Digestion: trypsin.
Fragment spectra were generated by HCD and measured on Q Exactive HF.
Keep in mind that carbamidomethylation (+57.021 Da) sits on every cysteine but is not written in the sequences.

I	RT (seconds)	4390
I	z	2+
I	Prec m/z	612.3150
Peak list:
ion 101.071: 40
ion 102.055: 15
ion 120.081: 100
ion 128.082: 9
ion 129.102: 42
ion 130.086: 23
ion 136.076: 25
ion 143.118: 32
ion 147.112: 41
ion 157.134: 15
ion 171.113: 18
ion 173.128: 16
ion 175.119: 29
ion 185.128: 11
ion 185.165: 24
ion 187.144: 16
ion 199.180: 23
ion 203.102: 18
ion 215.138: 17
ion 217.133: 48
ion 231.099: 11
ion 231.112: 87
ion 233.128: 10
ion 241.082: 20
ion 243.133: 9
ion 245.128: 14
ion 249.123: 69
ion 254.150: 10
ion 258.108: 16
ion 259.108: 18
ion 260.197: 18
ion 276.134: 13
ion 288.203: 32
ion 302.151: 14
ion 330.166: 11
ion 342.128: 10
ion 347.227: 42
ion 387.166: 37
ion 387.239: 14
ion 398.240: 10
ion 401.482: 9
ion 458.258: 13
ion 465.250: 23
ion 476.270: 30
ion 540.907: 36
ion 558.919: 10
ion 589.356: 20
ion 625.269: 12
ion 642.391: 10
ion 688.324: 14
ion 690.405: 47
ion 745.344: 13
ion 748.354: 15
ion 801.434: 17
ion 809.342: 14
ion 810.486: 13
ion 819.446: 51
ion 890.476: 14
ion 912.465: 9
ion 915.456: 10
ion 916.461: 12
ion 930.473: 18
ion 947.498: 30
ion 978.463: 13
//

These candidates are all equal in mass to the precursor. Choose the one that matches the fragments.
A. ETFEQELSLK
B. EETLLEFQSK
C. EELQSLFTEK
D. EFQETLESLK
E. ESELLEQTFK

Choice D, EFQETLESLK. For the b and y ions, the match counts are 5 for A, 1 for B, 1 for C, 9 for D and 1 for E.

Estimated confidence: probable
Fragment annotation:
101.071,imm(Q)
102.055,a1
120.081,imm(F)
129.102,y1-H2O
130.086,y1-NH3
147.112,y1
187.144,int TL-CO
203.102,int ET-CO
215.138,int TL
231.099,int ET
243.133,int LE
249.123,a2
258.108,int QE
259.108,b2-H2O
260.197,y2
276.134,int FQ
330.166,int LES
347.227,y3
387.166,b3-H2O
458.258,y4-H2O
465.250,y8-H2O^2
476.270,y4
589.356,y5
690.405,y6
748.354,b6
801.434,y7-H2O
819.446,y7
930.473,y8-NH3
947.498,y8